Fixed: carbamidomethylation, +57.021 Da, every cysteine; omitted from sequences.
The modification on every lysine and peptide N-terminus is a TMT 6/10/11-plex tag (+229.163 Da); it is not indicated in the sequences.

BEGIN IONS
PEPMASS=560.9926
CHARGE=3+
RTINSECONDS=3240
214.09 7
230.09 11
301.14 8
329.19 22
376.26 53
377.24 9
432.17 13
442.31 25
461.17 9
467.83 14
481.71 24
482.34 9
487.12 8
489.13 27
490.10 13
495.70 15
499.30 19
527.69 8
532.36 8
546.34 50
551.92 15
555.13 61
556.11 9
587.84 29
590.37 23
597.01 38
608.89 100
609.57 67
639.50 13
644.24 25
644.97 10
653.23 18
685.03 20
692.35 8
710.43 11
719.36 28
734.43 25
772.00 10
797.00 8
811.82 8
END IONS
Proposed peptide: DNENLYITIK
Estimated probability: 0.75
Not ruled out: another sequence or form (confidence 0.25)
Annotated peaks: [(376.26, "y1"), (377.24, "y1 13C"), (489.13, "y2"), (546.34, "b7++"), (555.13, "prec-H2O+++"), (590.37, "y3"), (597.01, "b8++"), (644.24, "b9-H2O++"), (653.23, "b9++")]

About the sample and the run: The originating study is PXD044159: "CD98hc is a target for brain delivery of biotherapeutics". The sample material stems from Homo sapiens. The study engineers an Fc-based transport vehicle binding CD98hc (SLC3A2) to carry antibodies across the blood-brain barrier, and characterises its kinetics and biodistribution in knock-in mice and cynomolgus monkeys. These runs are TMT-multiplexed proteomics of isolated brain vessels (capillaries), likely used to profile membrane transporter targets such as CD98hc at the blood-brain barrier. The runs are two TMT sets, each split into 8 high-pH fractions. enzyme=trypsin. Data were collected with CID fragmentation on Orbitrap Fusion. Low-resolution MS/MS; allow 0.5 m/z on fragment masses.